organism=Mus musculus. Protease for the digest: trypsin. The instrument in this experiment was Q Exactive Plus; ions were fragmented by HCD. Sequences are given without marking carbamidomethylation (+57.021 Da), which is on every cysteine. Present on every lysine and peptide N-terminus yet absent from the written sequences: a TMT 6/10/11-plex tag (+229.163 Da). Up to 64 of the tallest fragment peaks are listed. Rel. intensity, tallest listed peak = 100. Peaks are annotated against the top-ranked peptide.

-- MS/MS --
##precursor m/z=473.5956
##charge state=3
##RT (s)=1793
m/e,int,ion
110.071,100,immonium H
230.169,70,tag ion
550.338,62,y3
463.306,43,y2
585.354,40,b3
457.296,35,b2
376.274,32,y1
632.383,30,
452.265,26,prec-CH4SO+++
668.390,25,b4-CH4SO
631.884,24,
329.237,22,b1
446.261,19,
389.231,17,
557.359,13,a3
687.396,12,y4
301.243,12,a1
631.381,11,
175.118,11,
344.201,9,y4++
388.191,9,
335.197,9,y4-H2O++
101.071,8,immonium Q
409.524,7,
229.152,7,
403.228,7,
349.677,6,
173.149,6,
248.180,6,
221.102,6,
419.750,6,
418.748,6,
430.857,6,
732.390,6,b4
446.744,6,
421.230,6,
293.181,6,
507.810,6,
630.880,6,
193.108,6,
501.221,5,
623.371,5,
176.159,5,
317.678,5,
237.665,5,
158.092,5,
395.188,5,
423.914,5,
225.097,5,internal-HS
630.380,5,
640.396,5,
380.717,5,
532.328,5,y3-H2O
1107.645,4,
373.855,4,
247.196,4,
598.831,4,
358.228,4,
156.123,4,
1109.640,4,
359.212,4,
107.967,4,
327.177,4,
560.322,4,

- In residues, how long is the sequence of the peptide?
  It contains 8 residues.

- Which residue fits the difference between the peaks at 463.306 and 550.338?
  Taking the difference yields 87.032, in agreement with serine (S), residue mass 87.032.

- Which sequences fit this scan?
  VQQM[Oxidation]HSSK, probability 0.99